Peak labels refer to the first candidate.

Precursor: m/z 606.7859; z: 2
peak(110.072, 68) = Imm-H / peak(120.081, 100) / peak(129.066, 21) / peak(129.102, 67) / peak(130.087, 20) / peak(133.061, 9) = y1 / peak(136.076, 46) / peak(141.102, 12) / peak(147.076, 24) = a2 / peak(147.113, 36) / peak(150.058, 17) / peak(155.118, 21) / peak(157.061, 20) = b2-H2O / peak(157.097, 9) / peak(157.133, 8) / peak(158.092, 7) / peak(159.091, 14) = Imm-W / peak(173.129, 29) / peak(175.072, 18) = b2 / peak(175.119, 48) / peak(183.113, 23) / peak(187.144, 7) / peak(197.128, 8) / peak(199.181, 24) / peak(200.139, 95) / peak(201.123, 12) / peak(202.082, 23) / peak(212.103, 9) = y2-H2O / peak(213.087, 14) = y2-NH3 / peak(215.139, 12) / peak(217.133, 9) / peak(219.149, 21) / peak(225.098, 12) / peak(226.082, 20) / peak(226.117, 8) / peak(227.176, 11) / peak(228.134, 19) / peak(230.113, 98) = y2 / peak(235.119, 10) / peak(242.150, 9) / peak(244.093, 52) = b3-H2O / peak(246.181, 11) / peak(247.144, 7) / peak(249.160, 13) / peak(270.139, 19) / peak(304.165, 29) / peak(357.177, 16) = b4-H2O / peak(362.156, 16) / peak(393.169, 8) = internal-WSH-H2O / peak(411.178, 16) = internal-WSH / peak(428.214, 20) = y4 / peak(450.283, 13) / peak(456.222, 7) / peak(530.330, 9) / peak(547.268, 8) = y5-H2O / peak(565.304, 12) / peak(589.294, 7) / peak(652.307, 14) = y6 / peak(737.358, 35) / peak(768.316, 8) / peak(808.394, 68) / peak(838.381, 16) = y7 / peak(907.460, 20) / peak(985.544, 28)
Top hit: SSSLWSHPTPN
Assignment confidence: 0.99
Modifications: none; Molecular formula: C53H77N15O18; Calculated monoisotopic mass: 1211.5571 Da; Mass error: +0.1 ppm; Explained intensity: 28%; Bonds covered: 6 of 10; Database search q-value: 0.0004; Termini: one end was not made by the enzyme

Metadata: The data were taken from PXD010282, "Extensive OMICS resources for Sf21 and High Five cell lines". Species in the dataset: Spodoptera frugiperda and Trichoplusia ni. Recorded for this sample: strain: Sf21; material: cells; extract: tryptic peptides, high pH reversed-phase prefractionated; method: MaxQuant Andromeda peak list, HCD FTMS. The digest was prepared with trypsin. Note that fragments of known charge are reported as if singly charged.